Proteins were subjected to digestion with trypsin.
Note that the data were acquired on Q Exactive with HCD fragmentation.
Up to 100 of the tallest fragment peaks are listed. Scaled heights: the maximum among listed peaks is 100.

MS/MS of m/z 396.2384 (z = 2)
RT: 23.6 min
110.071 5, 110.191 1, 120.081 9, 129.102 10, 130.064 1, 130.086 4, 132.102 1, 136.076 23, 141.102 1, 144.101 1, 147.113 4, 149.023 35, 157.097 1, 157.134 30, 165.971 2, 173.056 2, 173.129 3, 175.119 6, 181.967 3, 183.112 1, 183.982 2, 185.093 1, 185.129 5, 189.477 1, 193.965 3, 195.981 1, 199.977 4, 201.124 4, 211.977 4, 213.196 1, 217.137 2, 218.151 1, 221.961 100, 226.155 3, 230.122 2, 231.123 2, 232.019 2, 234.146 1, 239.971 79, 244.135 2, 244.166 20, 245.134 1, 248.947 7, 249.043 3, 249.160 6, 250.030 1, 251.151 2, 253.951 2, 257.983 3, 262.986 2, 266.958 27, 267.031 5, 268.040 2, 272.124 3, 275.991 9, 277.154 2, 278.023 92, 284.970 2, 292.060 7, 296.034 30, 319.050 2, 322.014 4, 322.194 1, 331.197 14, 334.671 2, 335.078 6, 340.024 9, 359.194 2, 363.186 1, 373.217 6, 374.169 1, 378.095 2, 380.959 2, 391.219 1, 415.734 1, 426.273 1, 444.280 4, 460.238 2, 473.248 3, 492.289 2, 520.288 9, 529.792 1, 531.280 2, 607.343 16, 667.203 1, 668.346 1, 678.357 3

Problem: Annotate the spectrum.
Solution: 147.11 (y1 +K), 244.17 (y2 +P), 331.20 (y3 +S), 444.28 (y4 +L), 607.34 (y5 +Y), 185.13 (b2 +AL), 129.10 (y1-H2O), 130.09 (y1-NH3), 226.16 (y2-H2O), 426.27 (y4-H2O), 157.13 (a2), 136.08 (Y immonium)

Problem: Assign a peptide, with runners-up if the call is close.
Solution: ALYLSPK
Assignment confidence: 95%

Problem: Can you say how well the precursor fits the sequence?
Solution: The theoretical m/z is 396.2367, which gives an error of +4.2 ppm.